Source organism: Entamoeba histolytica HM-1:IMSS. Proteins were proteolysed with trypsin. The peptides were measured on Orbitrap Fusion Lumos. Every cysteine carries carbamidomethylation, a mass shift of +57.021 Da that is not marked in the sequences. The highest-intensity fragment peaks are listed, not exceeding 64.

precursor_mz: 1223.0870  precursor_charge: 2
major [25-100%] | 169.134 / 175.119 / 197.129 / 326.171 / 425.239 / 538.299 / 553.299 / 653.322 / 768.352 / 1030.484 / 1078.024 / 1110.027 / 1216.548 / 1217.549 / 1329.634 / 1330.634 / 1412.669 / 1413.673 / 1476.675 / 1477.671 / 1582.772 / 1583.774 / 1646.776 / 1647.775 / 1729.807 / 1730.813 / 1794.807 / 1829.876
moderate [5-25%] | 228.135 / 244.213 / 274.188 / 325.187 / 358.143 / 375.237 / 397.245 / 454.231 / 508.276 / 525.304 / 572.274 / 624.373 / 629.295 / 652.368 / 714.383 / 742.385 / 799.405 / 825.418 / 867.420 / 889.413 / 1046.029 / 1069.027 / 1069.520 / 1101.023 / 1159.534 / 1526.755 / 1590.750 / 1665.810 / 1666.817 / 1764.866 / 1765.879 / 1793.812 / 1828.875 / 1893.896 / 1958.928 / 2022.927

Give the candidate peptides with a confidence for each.
AGVPVEVM[+15.9949]GLM[+15.9949]LGEYVDDYTVR
Certainty: confident
Alternatives: none

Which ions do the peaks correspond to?
326.171 is internal PVE | 1217.549 is y10 isotope | 1216.548 is y10 | 1330.634 is y11 isotope | 1647.775 is y14 isotope | 538.299 is y4 | 1730.813 is y15-CH4SO isotope | 653.322 is y5 | 1329.634 is y11 | 1477.671 is y12 isotope | 1030.484 is y8 | 425.239 is internal VPVE | 175.119 is y1 | 1413.673 is y12-CH4SO isotope | 768.352 is y6 | 553.299 is b6 | 1646.776 is y14 | 1729.807 is y15-CH4SO | 1412.669 is y12-CH4SO | 1476.675 is y12 | 1582.772 is y14-CH4SO | 375.237 is y3 | 325.187 is b4 | 867.420 is y7 | 572.274 is internal PVEVM[+15.9949] | 525.304 is a6 | 1793.812 is y15 | 1159.534 is y9 | 1828.875 is y16-CH4SO | 228.135 is b3 | 274.188 is y2 | 799.405 is b8 | 629.295 is internal PVEVM[+15.9949]G | 652.368 is b7 | 624.373 is a7 | 1101.023 is y19-NH3++

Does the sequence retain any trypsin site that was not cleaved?
Count: 0.

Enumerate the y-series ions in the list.
y1, y2, y3, y4, y5, y6, y7, y8, y9, y10, y11, y12, y14 and y15.

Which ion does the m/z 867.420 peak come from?
The ion y7 gives the peak at m/z 867.420; it corresponds to the last 7 residues (VDDYTVR), charge 1+.

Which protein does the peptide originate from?
26S proteasome non-ATPase regulatory subunit 14, putative (EHI_164750, C4M1W8), residues 39 to 60.